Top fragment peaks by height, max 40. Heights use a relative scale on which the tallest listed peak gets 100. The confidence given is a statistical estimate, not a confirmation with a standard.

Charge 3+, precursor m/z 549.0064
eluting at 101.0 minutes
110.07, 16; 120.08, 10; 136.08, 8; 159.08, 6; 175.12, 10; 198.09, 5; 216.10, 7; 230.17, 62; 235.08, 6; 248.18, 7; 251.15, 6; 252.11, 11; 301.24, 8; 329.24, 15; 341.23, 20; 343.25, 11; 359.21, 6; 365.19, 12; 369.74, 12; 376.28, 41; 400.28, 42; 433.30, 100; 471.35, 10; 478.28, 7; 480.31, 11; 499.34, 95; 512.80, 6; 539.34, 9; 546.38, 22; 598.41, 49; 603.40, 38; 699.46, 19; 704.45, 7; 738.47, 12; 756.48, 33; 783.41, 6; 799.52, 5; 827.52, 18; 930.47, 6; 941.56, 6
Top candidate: (tmt)-VAVVTGANTGIGK(tmt)
P(correct): 0.99
Other contenders: none
Modified residues: a TMT 6/10/11-plex tag on the N-terminus and a TMT 6/10/11-plex tag on K13
Formula: C67[13C]8H131N17[15N]2O21
Calculated mass: 1643.9976 Da
Intensity explained: 77%
Bonds covered: 12 of 12
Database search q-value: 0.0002
Peak annotations: TG internal 159.08 | NT-H2O internal 198.09 | NT internal 216.10 | tag ion 230.17 | a1 301.24 | b1 329.24 | y1 376.28 | b2 400.28 | y2 433.30 | a3 471.35 | b3 499.34 | y3 546.38 | b4 598.41 | y4 603.40 | b5 699.46 | y5 704.45 | b6-H2O 738.47 | b6 756.48 | a7 799.52 | b7 827.52 | b8 941.56

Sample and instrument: Organism(s): Sus scrofa domesticus. Conditions of this sample: material: lung tissue; tmt mix: control and hydrogen sulfide inhalation lung samples; fraction: fraction 4. The digest was prepared with trypsin. Measured on Orbitrap Fusion Lumos (HCD).